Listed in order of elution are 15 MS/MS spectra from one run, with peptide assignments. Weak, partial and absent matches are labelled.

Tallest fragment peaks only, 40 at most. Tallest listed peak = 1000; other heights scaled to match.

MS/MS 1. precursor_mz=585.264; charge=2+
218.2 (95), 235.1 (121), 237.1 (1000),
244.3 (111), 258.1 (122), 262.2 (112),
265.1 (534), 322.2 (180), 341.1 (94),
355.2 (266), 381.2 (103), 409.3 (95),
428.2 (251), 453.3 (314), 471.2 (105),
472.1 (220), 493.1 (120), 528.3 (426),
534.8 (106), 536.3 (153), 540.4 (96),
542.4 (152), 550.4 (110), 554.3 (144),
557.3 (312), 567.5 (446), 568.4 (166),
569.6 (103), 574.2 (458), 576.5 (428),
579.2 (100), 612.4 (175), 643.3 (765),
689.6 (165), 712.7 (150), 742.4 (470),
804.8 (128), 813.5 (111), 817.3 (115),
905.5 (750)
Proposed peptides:
1. TYYVN[Deamidated]HESR (0.99)
Modifications: deamidation on N5 | Calculated mass: 1168.5149 Da | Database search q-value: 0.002 | Source protein: E3 ubiquitin-protein ligase NEDD4 (Nedd4, P46935) | Precursor neutral mass: 1168.513 Da
Assigned peaks:
218.2 (95) none, 235.1 (121) none, 237.1 (1000) a(2),
244.3 (111) none, 258.1 (122) none, 262.2 (112) y(2),
265.1 (534) b(2) or y(4) 2+, 322.2 (180) y(5) 2+, 341.1 (94) none,
355.2 (266) none, 381.2 (103) none, 409.3 (95) none,
428.2 (251) b(3), 453.3 (314) y(7) 2+, 471.2 (105) none,
472.1 (220) none, 493.1 (120) none, 528.3 (426) y(4),
534.8 (106) y(8) 2+, 536.3 (153) none, 540.4 (96) none,
542.4 (152) none, 550.4 (110) none, 554.3 (144) none,
557.3 (312) none, 567.5 (446) none, 568.4 (166) none,
569.6 (103) none, 574.2 (458) none, 576.5 (428) p-H2O 2+,
579.2 (100) none, 612.4 (175) none, 643.3 (765) y(5),
689.6 (165) none, 712.7 (150) none, 742.4 (470) y(6),
804.8 (128) none, 813.5 (111) none, 817.3 (115) none,
905.5 (750) y(7)

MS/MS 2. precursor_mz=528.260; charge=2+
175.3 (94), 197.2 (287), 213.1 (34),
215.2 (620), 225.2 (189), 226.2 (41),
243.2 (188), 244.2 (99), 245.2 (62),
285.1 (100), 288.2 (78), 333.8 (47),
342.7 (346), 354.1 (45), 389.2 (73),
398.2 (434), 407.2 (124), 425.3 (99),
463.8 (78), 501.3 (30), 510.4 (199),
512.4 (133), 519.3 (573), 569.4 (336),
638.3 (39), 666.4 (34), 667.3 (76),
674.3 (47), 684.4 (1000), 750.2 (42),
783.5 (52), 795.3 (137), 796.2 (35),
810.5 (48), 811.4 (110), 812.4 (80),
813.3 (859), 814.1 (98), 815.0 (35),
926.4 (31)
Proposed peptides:
1. ELEN[Deamidated]GSHIR (0.99)
Modifications: deamidation on N4 | Calculated mass: 1054.5043 Da | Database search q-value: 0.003 | Source protein: DNA replication licensing factor MCM3 (Mcm3, P25206) | Precursor neutral mass: 1054.505 Da
Assigned peaks:
175.3 (94) y(1), 197.2 (287) none, 213.1 (34) none,
215.2 (620) a(2), 225.2 (189) b(2)-H2O, 226.2 (41) none,
243.2 (188) b(2), 244.2 (99) none, 245.2 (62) none,
285.1 (100) y(5) 2+, 288.2 (78) y(2), 333.8 (47) y(6)-H2O 2+,
342.7 (346) y(6) 2+, 354.1 (45) b(3)-H2O, 389.2 (73) none,
398.2 (434) none, 407.2 (124) none, 425.3 (99) y(3),
463.8 (78) y(8) 2+, 501.3 (30) none, 510.4 (199) none,
512.4 (133) y(4), 519.3 (573) p-H2O 2+, 569.4 (336) y(5),
638.3 (39) none, 666.4 (34) y(6)-H2O, 667.3 (76) y(6)-NH3,
674.3 (47) none, 684.4 (1000) y(6), 750.2 (42) b(7)-H2O,
783.5 (52) none, 795.3 (137) y(7)-H2O, 796.2 (35) y(7)-H2O iso1,
810.5 (48) none, 811.4 (110) none, 812.4 (80) none,
813.3 (859) y(7), 814.1 (98) none, 815.0 (35) none,
926.4 (31) y(8)

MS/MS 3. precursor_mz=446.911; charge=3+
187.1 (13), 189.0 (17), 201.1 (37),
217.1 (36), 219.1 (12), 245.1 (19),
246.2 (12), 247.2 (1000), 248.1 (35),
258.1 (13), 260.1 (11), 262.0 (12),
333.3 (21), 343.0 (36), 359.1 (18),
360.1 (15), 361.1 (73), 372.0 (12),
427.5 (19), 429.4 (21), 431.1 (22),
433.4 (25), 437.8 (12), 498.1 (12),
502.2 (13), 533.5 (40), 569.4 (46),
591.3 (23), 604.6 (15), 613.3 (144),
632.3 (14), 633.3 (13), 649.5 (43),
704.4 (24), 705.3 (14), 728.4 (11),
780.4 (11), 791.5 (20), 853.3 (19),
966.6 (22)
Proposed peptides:
1. LSYEKQ[Deamidated]DTLLK (0.45)
2. something unlisted (0.55)
Precursor neutral mass: 1337.711 Da
Assigned peaks:
187.1 (13) none, 189.0 (17) none, 201.1 (37) b(2),
217.1 (36) none, 219.1 (12) none, 245.1 (19) none,
246.2 (12) none, 247.2 (1000) b(4) 2+, 248.1 (35) none,
258.1 (13) none, 260.1 (11) none, 262.0 (12) none,
333.3 (21) none, 343.0 (36) none, 359.1 (18) none,
360.1 (15) none, 361.1 (73) none, 372.0 (12) none,
427.5 (19) none, 429.4 (21) none, 431.1 (22) none,
433.4 (25) b(7) 2+, 437.8 (12) none, 498.1 (12) none,
502.2 (13) none, 533.5 (40) none, 569.4 (46) none,
591.3 (23) none, 604.6 (15) none, 613.3 (144) y(10) 2+,
632.3 (14) none, 633.3 (13) none, 649.5 (43) none,
704.4 (24) none, 705.3 (14) none, 728.4 (11) none,
780.4 (11) none, 791.5 (20) none, 853.3 (19) none,
966.6 (22) b(8)

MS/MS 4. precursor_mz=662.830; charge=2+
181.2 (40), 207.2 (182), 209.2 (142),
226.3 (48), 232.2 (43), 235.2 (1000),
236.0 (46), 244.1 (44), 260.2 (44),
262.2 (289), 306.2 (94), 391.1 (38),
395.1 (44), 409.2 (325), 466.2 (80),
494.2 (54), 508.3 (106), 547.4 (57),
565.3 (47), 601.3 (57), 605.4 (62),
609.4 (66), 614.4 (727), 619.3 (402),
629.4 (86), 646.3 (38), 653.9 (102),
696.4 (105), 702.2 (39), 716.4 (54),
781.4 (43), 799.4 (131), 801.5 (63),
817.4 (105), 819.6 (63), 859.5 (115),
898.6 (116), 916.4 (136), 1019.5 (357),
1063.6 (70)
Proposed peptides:
1. GGFRGGRGGGGDFK (0.30)
2. something unlisted (0.70)
Precursor neutral mass: 1323.645 Da
Assigned peaks:
181.2 (40) none, 207.2 (182) none, 209.2 (142) none,
226.3 (48) none, 232.2 (43) none, 235.2 (1000) none,
236.0 (46) none, 244.1 (44) b(3)-H2O, 260.2 (44) none,
262.2 (289) b(3), 306.2 (94) none, 391.1 (38) y(3)-H2O,
395.1 (44) none, 409.2 (325) y(3), 466.2 (80) y(4),
494.2 (54) none, 508.3 (106) none, 547.4 (57) none,
565.3 (47) none, 601.3 (57) none, 605.4 (62) none,
609.4 (66) none, 614.4 (727) none, 619.3 (402) y(7)-H2O,
629.4 (86) none, 646.3 (38) none, 653.9 (102) p-H2O 2+,
696.4 (105) none, 702.2 (39) none, 716.4 (54) none,
781.4 (43) none, 799.4 (131) none, 801.5 (63) none,
817.4 (105) none, 819.6 (63) none, 859.5 (115) b(10),
898.6 (116) b(11)-H2O, 916.4 (136) b(11), 1019.5 (357) none,
1063.6 (70) y(11)

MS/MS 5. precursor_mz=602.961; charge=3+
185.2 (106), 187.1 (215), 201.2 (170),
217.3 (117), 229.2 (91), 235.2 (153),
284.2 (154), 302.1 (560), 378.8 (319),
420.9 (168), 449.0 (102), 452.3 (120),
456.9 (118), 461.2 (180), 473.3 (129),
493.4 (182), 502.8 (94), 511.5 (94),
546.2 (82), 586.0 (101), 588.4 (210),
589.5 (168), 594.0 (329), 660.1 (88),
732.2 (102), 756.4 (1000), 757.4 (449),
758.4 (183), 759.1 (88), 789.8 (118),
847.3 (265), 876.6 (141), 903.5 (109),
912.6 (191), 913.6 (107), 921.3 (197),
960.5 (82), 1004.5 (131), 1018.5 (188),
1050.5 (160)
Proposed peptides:
1. IDDYEEEPLLKPGC[Carbamidomethyl]K as its M+1 isotope (0.99)
Modifications: carbamidomethylation on C14 | Calculated mass: 1804.8553 Da | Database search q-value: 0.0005 | Source protein: Ubiquitin carboxyl-terminal hydrolase 34 (Usp34, Q6ZQ93) | Precursor neutral mass: 1805.861 Da (M+1 peak)
Assigned peaks:
185.2 (106) none, 187.1 (215) none, 201.2 (170) a(2),
217.3 (117) none, 229.2 (91) b(2), 235.2 (153) none,
284.2 (154) none, 302.1 (560) none, 378.8 (319) none,
420.9 (168) none, 449.0 (102) none, 452.3 (120) none,
456.9 (118) y(8) 2+, 461.2 (180) y(4), 473.3 (129) none,
493.4 (182) none, 502.8 (94) none, 511.5 (94) none,
546.2 (82) none, 586.0 (101) y(10) 2+, 588.4 (210) none,
589.5 (168) none, 594.0 (329) none, 660.1 (88) none,
732.2 (102) y(12) 2+, 756.4 (1000) none, 757.4 (449) none,
758.4 (183) none, 759.1 (88) none, 789.8 (118) y(13) 2+,
847.3 (265) y(14) 2+, 876.6 (141) none, 903.5 (109) none,
912.6 (191) y(8), 913.6 (107) y(8) iso1, 921.3 (197) none,
960.5 (82) none, 1004.5 (131) none, 1018.5 (188) none,
1050.5 (160) none

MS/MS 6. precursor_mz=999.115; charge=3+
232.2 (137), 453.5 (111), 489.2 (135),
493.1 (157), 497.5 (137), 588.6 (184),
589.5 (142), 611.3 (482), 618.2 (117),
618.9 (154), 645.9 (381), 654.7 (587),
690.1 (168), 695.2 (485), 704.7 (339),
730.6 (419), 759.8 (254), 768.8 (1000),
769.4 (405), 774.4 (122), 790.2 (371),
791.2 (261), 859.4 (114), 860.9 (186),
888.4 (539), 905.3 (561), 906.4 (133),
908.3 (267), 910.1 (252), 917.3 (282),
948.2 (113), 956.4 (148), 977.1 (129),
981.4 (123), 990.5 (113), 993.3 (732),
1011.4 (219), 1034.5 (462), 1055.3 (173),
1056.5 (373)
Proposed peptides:
1. FPDREENPVHSVEPSIQEN[Deamidated]GDEAGEGR (0.40)
2. something unlisted (0.60)
Precursor neutral mass: 2994.323 Da
Assigned peaks:
232.2 (137) y(2), 453.5 (111) y(9) 2+, 489.2 (135) y(5),
493.1 (157) b(8) 2+, 497.5 (137) none, 588.6 (184) none,
589.5 (142) none, 611.3 (482) b(10) 2+, 618.2 (117) y(6),
618.9 (154) none, 645.9 (381) none, 654.7 (587) b(11) 2+ or b(17) 3+,
690.1 (168) none, 695.2 (485) none, 704.7 (339) b(12) 2+,
730.6 (419) y(14) 2+, 759.8 (254) b(13)-H2O 2+, 768.8 (1000) b(13) 2+,
769.4 (405) none, 774.4 (122) b(6), 790.2 (371) y(8),
791.2 (261) none, 859.4 (114) none, 860.9 (186) b(15) 2+,
888.4 (539) none, 905.3 (561) y(9), 906.4 (133) y(9) iso1,
908.3 (267) none, 910.1 (252) none, 917.3 (282) b(16) 2+,
948.2 (113) none, 956.4 (148) y(18) 2+, 977.1 (129) none,
981.4 (123) b(17) 2+, 990.5 (113) none, 993.3 (732) p-H2O 3+,
1011.4 (219) none, 1034.5 (462) y(10), 1055.3 (173) none,
1056.5 (373) none

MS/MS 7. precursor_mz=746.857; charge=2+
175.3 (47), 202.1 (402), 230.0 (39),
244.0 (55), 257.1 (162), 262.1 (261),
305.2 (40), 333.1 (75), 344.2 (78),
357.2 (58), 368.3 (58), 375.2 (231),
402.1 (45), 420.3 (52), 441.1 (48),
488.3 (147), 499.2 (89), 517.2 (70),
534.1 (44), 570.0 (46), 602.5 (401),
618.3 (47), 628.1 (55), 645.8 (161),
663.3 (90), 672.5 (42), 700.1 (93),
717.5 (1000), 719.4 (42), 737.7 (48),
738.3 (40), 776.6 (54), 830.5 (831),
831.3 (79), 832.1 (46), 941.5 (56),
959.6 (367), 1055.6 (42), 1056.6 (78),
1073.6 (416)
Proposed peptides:
1. SGGMSNELN[Deamidated]NIISR (0.35)
2. something unlisted (0.65)
Precursor neutral mass: 1491.699 Da
Assigned peaks:
175.3 (47) y(1), 202.1 (402) b(3), 230.0 (39) none,
244.0 (55) none, 257.1 (162) none, 262.1 (261) y(2),
305.2 (40) a(4), 333.1 (75) b(4), 344.2 (78) none,
357.2 (58) y(3)-H2O, 368.3 (58) none, 375.2 (231) y(3),
402.1 (45) b(5)-H2O, 420.3 (52) b(5), 441.1 (48) none,
488.3 (147) y(4), 499.2 (89) none, 517.2 (70) b(6)-NH3,
534.1 (44) b(6), 570.0 (46) none, 602.5 (401) y(5),
618.3 (47) none, 628.1 (55) none, 645.8 (161) none,
663.3 (90) b(7), 672.5 (42) none, 700.1 (93) none,
717.5 (1000) y(6), 719.4 (42) none, 737.7 (48) none,
738.3 (40) none, 776.6 (54) none, 830.5 (831) y(7),
831.3 (79) none, 832.1 (46) none, 941.5 (56) y(8)-H2O,
959.6 (367) y(8), 1055.6 (42) y(9)-H2O, 1056.6 (78) y(9)-NH3,
1073.6 (416) y(9)

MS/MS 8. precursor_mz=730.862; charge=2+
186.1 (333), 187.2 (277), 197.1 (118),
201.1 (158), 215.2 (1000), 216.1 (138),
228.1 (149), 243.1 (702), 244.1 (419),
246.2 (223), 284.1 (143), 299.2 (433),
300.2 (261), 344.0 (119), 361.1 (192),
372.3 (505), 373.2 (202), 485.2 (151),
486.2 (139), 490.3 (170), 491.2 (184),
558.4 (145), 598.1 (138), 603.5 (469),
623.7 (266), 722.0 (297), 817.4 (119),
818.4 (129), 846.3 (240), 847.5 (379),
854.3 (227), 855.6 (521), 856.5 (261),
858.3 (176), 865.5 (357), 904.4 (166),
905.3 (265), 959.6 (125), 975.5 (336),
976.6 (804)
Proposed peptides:
1. IEELENEIEDVK as its M+1 isotope (0.98)
Modifications: none | Calculated mass: 1458.7090 Da | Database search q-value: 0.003 | Source protein: Centromere protein H (Cenph, Q9QYM8) | Precursor neutral mass: 1459.709 Da (M+1 peak)
Assigned peaks:
186.1 (333) none, 187.2 (277) none, 197.1 (118) none,
201.1 (158) none, 215.2 (1000) a(2), 216.1 (138) none,
228.1 (149) y(2)-H2O, 243.1 (702) b(2), 244.1 (419) none,
246.2 (223) y(2), 284.1 (143) none, 299.2 (433) none,
300.2 (261) none, 344.0 (119) a(3) or y(3)-NH3, 361.1 (192) y(3),
372.3 (505) b(3), 373.2 (202) none, 485.2 (151) b(4),
486.2 (139) none, 490.3 (170) y(4), 491.2 (184) none,
558.4 (145) none, 598.1 (138) none, 603.5 (469) y(5),
623.7 (266) none, 722.0 (297) none, 817.4 (119) none,
818.4 (129) none, 846.3 (240) y(7), 847.5 (379) none,
854.3 (227) none, 855.6 (521) none, 856.5 (261) none,
858.3 (176) none, 865.5 (357) none, 904.4 (166) none,
905.3 (265) none, 959.6 (125) none, 975.5 (336) y(8),
976.6 (804) none

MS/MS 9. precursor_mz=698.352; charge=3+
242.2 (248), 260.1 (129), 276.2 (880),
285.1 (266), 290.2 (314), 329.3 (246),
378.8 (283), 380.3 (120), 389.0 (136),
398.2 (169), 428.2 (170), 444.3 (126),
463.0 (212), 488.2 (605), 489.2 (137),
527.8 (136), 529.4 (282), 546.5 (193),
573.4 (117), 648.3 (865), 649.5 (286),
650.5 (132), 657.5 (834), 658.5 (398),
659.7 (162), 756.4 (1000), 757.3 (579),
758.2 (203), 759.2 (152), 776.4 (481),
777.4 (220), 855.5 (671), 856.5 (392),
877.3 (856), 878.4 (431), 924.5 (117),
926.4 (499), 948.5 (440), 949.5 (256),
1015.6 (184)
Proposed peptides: no confident match
Precursor neutral mass: 2092.034 Da

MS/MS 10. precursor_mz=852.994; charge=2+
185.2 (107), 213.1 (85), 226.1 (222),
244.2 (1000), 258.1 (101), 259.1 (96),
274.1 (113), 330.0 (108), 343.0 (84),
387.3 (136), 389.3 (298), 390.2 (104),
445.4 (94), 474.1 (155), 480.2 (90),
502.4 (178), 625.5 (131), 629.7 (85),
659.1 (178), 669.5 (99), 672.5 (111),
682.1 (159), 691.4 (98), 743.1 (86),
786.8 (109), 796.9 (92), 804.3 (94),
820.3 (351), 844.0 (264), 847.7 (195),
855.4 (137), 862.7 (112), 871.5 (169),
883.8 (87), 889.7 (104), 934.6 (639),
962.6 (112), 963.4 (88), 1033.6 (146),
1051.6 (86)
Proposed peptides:
1. LC[Carbamidomethyl]DLLGVPRPQLVPK (0.99)
Modifications: carbamidomethylation on C2 | Calculated mass: 1703.9756 Da | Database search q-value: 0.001 | Source protein: Tubulin-specific chaperone D (Tbcd, Q8BYA0) | Precursor neutral mass: 1703.973 Da
Assigned peaks:
185.2 (107) none, 213.1 (85) none, 226.1 (222) y(2)-H2O,
244.2 (1000) y(2), 258.1 (101) none, 259.1 (96) none,
274.1 (113) b(2), 330.0 (108) none, 343.0 (84) none,
387.3 (136) none, 389.3 (298) b(3), 390.2 (104) b(3) iso1,
445.4 (94) none, 474.1 (155) a(4), 480.2 (90) none,
502.4 (178) b(4), 625.5 (131) b(11) 2+, 629.7 (85) none,
659.1 (178) y(12) 2+, 669.5 (99) none, 672.5 (111) b(6),
682.1 (159) b(12) 2+, 691.4 (98) none, 743.1 (86) none,
786.8 (109) none, 796.9 (92) none, 804.3 (94) none,
820.3 (351) none, 844.0 (264) p-H2O 2+, 847.7 (195) none,
855.4 (137) none, 862.7 (112) none, 871.5 (169) none,
883.8 (87) none, 889.7 (104) none, 934.6 (639) y(8),
962.6 (112) none, 963.4 (88) none, 1033.6 (146) y(9),
1051.6 (86) none

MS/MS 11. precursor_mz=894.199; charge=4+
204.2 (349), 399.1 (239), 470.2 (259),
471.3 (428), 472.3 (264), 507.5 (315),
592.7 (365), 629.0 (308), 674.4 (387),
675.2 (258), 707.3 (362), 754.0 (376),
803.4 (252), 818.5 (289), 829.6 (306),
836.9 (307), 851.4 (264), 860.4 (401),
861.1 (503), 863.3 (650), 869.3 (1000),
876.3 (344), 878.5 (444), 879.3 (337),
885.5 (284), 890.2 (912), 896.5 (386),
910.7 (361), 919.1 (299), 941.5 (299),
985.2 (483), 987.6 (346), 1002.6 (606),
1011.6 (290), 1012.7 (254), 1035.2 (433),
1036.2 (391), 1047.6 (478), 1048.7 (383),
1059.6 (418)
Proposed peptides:
1. TPLSAAAHTHPVYC[Carbamidomethyl]VNVVGTQN[Deamidated]AHNLISISTDGK (0.40)
2. TPLSAAAHTHPVYC[Carbamidomethyl]VNVVGTQNAHN[Deamidated]LISISTDGK (0.35)
3. TPLSAAAHTHPVYC[Carbamidomethyl]VN[Deamidated]VVGTQNAHNLISISTDGK (0.10)
4. TPLSAAAHTHPVYC[Carbamidomethyl]VNVVGTQ[Deamidated]NAHNLISISTDGK (0.05)
Positional isomers that this scan does not fully resolve.
Source protein: Cytoplasmic dynein 1 intermediate chain 2 (Dync1i2, O88487) | Precursor neutral mass: 3572.767 Da
Assigned peaks for the first candidate:
204.2 (349) y(2), 399.1 (239) b(4), 470.2 (259) b(5),
471.3 (428) none, 472.3 (264) none, 507.5 (315) y(5),
592.7 (365) none, 629.0 (308) none, 674.4 (387) none,
675.2 (258) none, 707.3 (362) y(7), 754.0 (376) b(14) 2+,
803.4 (252) b(15) 2+ or y(8)-NH3, 818.5 (289) none, 829.6 (306) none,
836.9 (307) none, 851.4 (264) b(16)-H2O 2+, 860.4 (401) b(16) 2+,
861.1 (503) none, 863.3 (650) y(24) 3+, 869.3 (1000) none,
876.3 (344) none, 878.5 (444) y(17) 2+, 879.3 (337) none,
885.5 (284) none, 890.2 (912) none, 896.5 (386) none,
910.7 (361) none, 919.1 (299) b(26) 3+ or y(18)-H2O 2+, 941.5 (299) none,
985.2 (483) y(19) 2+, 987.6 (346) b(10), 1002.6 (606) none,
1011.6 (290) none, 1012.7 (254) none, 1035.2 (433) none,
1036.2 (391) none, 1047.6 (478) y(10), 1048.7 (383) y(10) iso1,
1059.6 (418) y(30) 3+

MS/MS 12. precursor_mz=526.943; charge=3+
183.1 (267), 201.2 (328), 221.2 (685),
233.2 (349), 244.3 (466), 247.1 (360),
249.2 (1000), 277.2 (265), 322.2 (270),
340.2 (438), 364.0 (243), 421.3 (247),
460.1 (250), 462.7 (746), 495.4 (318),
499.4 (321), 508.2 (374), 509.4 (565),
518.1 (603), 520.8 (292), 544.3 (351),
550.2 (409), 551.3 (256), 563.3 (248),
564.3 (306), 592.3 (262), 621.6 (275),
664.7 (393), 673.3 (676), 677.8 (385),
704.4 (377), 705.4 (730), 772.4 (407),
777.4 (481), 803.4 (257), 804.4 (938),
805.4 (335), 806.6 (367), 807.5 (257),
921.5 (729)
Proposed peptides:
1. PLPLEEQVEWNPK (0.99)
Modifications: none | Calculated mass: 1577.8090 Da | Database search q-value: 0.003 | Source protein: Lysophosphatidic acid phosphatase type 6 (Acp6, Q8BP40) | Precursor neutral mass: 1577.807 Da
Assigned peaks:
183.1 (267) a(2), 201.2 (328) none, 221.2 (685) none,
233.2 (349) none, 244.3 (466) y(2), 247.1 (360) none,
249.2 (1000) none, 277.2 (265) none, 322.2 (270) none,
340.2 (438) b(6) 2+ or y(3)-H2O, 364.0 (243) none, 421.3 (247) b(4),
460.1 (250) none, 462.7 (746) none, 495.4 (318) none,
499.4 (321) none, 508.2 (374) none, 509.4 (565) b(9)-H2O 2+,
518.1 (603) b(9) 2+, 520.8 (292) none, 544.3 (351) y(4),
550.2 (409) b(5), 551.3 (256) none, 563.3 (248) none,
564.3 (306) none, 592.3 (262) none, 621.6 (275) none,
664.7 (393) none, 673.3 (676) y(5), 677.8 (385) none,
704.4 (377) none, 705.4 (730) none, 772.4 (407) y(6),
777.4 (481) none, 803.4 (257) none, 804.4 (938) none,
805.4 (335) none, 806.6 (367) none, 807.5 (257) none,
921.5 (729) none

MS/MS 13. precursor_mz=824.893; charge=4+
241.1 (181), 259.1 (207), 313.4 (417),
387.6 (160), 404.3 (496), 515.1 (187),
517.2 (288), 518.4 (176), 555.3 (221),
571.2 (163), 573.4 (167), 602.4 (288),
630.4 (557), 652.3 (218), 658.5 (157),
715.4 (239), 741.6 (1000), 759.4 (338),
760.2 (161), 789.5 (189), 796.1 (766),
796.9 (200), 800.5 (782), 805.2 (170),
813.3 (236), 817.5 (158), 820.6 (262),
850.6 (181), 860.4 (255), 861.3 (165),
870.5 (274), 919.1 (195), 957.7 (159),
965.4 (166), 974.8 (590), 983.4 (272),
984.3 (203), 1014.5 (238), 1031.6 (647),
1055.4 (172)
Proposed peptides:
1. EERDKDDQEWESTS[Phospho]PPKPTVFISGVIAR (0.70)
2. EERDKDDQEWES[Phospho]TSPPKPTVFISGVIAR (0.10)
3. something unlisted (0.20)
Positional isomers that this scan does not fully resolve.
Precursor neutral mass: 3295.543 Da
Assigned peaks for the first candidate:
241.1 (181) b(2)-H2O, 259.1 (207) b(2), 313.4 (417) none,
387.6 (160) none, 404.3 (496) none, 515.1 (187) y(5),
517.2 (288) none, 518.4 (176) none, 555.3 (221) none,
571.2 (163) none, 573.4 (167) b(9) 2+ or b(14)-H3PO4 3+, 602.4 (288) y(6),
630.4 (557) none, 652.3 (218) none, 658.5 (157) b(5),
715.4 (239) y(7), 741.6 (1000) y(14) 2+, 759.4 (338) none,
760.2 (161) none, 789.5 (189) none, 796.1 (766) none,
796.9 (200) none, 800.5 (782) p-H3PO4 4+, 805.2 (170) none,
813.3 (236) none, 817.5 (158) none, 820.6 (262) p-H2O 4+,
850.6 (181) none, 860.4 (255) a(7), 861.3 (165) none,
870.5 (274) none, 919.1 (195) y(17) 2+, 957.7 (159) none,
965.4 (166) none, 974.8 (590) none, 983.4 (272) y(18) 2+,
984.3 (203) none, 1014.5 (238) none, 1031.6 (647) none,
1055.4 (172) none

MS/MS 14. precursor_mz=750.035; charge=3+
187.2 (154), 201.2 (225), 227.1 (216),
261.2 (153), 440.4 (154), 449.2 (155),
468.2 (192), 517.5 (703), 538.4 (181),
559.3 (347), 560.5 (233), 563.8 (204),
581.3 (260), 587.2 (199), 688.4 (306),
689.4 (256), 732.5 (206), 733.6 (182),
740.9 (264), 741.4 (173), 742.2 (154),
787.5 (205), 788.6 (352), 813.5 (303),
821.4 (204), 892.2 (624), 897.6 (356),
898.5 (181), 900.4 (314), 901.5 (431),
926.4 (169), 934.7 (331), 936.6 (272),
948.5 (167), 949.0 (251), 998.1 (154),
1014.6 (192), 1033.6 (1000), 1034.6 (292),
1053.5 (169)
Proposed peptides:
1. AEEQEPELTSTPN[Deamidated]FVVEVTK (0.85)
2. something unlisted (0.15)
Modifications: deamidation on N13 | Calculated mass: 2247.0794 Da | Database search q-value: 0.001 | Source protein: Complement component 1 Q subcomponent-binding protein, mitochondrial (C1qbp, Q8R5L1) | Precursor neutral mass: 2247.083 Da
Assigned peaks:
187.2 (154) none, 201.2 (225) b(2), 227.1 (216) none,
261.2 (153) none, 440.4 (154) none, 449.2 (155) none,
468.2 (192) none, 517.5 (703) y(9) 2+, 538.4 (181) none,
559.3 (347) none, 560.5 (233) none, 563.8 (204) none,
581.3 (260) none, 587.2 (199) b(5), 688.4 (306) none,
689.4 (256) none, 732.5 (206) none, 733.6 (182) none,
740.9 (264) none, 741.4 (173) none, 742.2 (154) none,
787.5 (205) none, 788.6 (352) none, 813.5 (303) b(7),
821.4 (204) y(7), 892.2 (624) none, 897.6 (356) none,
898.5 (181) none, 900.4 (314) none, 901.5 (431) none,
926.4 (169) b(8), 934.7 (331) none, 936.6 (272) y(8),
948.5 (167) none, 949.0 (251) none, 998.1 (154) none,
1014.6 (192) none, 1033.6 (1000) y(9), 1034.6 (292) y(9) iso1,
1053.5 (169) none

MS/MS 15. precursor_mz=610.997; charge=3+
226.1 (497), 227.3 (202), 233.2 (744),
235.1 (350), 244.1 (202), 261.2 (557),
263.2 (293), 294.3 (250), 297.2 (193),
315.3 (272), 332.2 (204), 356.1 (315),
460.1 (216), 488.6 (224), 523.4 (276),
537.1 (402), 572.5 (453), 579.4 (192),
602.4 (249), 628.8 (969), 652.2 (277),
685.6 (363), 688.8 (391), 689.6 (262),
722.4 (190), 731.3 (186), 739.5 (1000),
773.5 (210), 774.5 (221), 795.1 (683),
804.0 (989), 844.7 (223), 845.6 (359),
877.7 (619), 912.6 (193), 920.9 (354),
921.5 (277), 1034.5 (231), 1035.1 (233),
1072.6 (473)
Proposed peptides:
1. ATAAFILANEHN[Deamidated]VALFK (0.45)
2. ATAAFILAN[Deamidated]EHNVALFK (0.35)
3. something unlisted (0.20)
Positional isomers that this scan does not fully resolve.
Precursor neutral mass: 1829.969 Da
Assigned peaks for the first candidate:
226.1 (497) none, 227.3 (202) none, 233.2 (744) none,
235.1 (350) none, 244.1 (202) b(3), 261.2 (557) none,
263.2 (293) none, 294.3 (250) y(2), 297.2 (193) b(4)-H2O,
315.3 (272) b(4), 332.2 (204) none, 356.1 (315) none,
460.1 (216) none, 488.6 (224) none, 523.4 (276) none,
537.1 (402) y(9) 2+, 572.5 (453) y(10) 2+, 579.4 (192) none,
602.4 (249) none, 628.8 (969) y(11) 2+, 652.2 (277) none,
685.6 (363) y(12) 2+, 688.8 (391) none, 689.6 (262) none,
722.4 (190) none, 731.3 (186) none, 739.5 (1000) none,
773.5 (210) none, 774.5 (221) none, 795.1 (683) none,
804.0 (989) none, 844.7 (223) none, 845.6 (359) none,
877.7 (619) none, 912.6 (193) none, 920.9 (354) none,
921.5 (277) none, 1034.5 (231) none, 1035.1 (233) none,
1072.6 (473) y(9)

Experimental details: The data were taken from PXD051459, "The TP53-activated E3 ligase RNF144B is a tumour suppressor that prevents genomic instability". The sample was sourced from Mus musculus. Conditions of this sample: material: oncogene-expressing (E1A, HRas G12V) mouse embryonic fibroblasts; genotype: Rnf144b knockdown (shRNA); medium: DMEM with 10% FBS. Digestion was done with trypsin. Recorded with HCD fragmentation (instrument: Orbitrap Eclipse). Fragments were measured at unit resolution, so match them within 0.5 m/z.